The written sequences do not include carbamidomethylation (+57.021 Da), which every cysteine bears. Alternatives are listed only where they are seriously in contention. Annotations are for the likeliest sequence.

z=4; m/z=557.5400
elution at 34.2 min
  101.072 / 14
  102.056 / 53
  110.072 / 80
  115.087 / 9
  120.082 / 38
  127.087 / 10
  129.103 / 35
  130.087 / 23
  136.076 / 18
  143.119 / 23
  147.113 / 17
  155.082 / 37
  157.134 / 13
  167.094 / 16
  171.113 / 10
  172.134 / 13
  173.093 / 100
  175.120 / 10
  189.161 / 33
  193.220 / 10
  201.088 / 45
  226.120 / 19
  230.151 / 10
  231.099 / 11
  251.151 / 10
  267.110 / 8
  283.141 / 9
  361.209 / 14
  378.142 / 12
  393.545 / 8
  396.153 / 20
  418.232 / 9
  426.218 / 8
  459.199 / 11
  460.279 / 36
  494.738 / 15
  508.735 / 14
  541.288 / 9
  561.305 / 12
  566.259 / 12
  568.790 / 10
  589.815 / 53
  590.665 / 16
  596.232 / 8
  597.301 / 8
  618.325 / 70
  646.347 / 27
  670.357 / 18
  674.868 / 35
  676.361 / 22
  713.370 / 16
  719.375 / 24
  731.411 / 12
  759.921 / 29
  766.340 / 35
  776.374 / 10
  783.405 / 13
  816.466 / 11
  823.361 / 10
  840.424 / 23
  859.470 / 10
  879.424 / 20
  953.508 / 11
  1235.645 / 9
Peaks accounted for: a2 (173.093), imm. H (110.072), y12++ (618.325), y11++ (589.815), imm. E (102.056), b2 (201.088), GP internal (155.082), y13++ (674.868), b7 (766.340), y15++ (759.921), y20+++ (719.375), y8 (840.424), LG-CO internal (143.119), y19+++ (676.361), b8 (879.424), EEH internal (396.153), PQ internal (226.120), y3 (361.209), imm. Q (101.072), y14++ (731.411), EEH-H2O internal (378.142), y9 (953.508), y16++ (816.466), LG internal (171.113), GP-CO internal (127.087), HL internal (251.151), y4 (418.232), GPQ internal (283.141), y12 (1235.645), y10++ (541.288), y11+++ (393.545), EH internal (267.110), b5 (596.232)
Possible peptides:
#1 AEEEHLGILGPQLHADVGDKV - secure
Modified residues: none; Mass error: +1.3 ppm; Protein: Ceruloplasmin (CP, P00450); Protein positions: 800-820; Taxon: Homo sapiens; Stretches of unproven order: E3-H5, H14-V17, D19-V21

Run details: In terms of species, the sample is from Homo sapiens. Sample details: material: blood plasma. Fragmentation technique: HCD.